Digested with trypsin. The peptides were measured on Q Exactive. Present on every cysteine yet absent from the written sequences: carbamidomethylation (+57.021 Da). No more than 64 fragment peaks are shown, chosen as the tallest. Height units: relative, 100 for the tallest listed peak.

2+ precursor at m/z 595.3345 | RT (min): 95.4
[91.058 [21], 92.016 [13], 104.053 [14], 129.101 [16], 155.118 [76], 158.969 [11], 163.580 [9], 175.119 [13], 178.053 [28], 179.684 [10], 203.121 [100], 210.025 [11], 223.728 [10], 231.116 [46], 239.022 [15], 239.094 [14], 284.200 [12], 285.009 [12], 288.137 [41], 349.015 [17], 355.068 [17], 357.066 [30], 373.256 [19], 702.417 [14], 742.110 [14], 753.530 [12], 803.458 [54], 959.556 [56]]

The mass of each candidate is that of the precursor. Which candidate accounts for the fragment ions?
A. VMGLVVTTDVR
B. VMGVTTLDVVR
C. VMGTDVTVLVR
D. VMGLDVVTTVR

B = VMGVTTLDVVR.

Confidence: 99%
Explained peaks:
104.053: Imm-M
175.119: y1+
203.121: a2+
231.116: b2+
288.137: b3+
373.256: y3+
702.417: y6+
803.458: y7+
959.556: y9+